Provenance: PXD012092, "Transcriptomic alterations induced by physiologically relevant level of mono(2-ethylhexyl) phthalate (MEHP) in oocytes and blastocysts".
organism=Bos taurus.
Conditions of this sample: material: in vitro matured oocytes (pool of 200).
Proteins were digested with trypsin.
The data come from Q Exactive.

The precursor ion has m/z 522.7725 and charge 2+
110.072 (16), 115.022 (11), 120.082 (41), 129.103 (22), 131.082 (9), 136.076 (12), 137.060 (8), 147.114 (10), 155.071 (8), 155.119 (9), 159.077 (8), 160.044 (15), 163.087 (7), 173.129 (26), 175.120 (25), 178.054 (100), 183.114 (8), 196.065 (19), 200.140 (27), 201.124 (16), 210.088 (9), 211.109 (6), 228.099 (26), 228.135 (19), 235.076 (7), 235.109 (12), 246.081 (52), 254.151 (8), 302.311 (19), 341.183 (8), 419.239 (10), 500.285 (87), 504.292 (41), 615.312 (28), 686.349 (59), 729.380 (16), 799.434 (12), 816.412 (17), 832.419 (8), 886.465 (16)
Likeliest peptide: ASSLADPVER
Estimated probability: 0.99
Also possible: -
PTMs: none | Molecular formula: C43H73N13O17 | Bond coverage: 6 of 9 | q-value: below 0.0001 | From protein: Oxysterol-binding protein (OSBPL1A, A0A3Q1MG93) | Species: Bos taurus | Measured neutral mass: 1043.530 Da
Identified fragments:
mz,ion
131.08,a2+
159.08,b2+
175.12,y1+
228.10,b3-H2O+
341.18,b4-H2O+
500.29,y4+
615.31,y5+
686.35,y6+
799.43,y7+
886.47,y8+